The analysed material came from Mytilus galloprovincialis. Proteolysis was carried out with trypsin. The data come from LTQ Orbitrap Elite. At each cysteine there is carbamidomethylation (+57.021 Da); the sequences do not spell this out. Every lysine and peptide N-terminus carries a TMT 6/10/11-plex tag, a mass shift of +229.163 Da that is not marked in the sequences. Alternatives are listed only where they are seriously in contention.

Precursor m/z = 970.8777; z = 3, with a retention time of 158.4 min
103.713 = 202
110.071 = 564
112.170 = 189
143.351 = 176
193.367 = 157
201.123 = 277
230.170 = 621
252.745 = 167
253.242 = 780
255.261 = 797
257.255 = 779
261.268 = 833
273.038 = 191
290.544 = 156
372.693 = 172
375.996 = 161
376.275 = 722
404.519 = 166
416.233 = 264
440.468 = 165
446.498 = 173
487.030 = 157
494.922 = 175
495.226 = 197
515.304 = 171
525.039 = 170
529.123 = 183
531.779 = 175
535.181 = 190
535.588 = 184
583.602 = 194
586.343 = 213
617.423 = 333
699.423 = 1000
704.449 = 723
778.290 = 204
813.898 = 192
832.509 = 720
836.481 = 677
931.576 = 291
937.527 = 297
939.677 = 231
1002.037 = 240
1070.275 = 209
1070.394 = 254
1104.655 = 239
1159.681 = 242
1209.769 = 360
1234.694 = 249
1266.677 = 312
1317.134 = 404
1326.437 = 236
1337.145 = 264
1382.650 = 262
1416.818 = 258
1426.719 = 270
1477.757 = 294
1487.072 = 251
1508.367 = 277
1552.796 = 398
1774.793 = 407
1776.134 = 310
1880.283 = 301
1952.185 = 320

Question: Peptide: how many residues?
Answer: Its length is 22 residues.

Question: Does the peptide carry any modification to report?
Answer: No, there is none to report.

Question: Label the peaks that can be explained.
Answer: [(110.07, "imm H"), (230.17, "tag ion"), (376.28, "y1+"), (617.42, "y3+"), (699.42, "b4+"), (704.45, "y4+"), (832.51, "y5+"), (836.48, "b5+"), (931.58, "y6+"), (937.53, "b6+"), (1159.68, "y8+"), (1266.68, "b9+"), (1416.82, "y11+"), (1477.76, "b11-NH3+")]

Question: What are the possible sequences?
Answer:
  LQVEHTVTEEVTGVDLVQSQIK	secure, 99%

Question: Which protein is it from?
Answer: Pyruvate carboxylase (MGAL_10B012216, A0A8B6G4A3), residues 344 to 365.

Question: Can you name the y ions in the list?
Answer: y1, y3, y4, y5, y6, y8 and y11.

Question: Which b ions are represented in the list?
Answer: b4, b5, b6 and b9.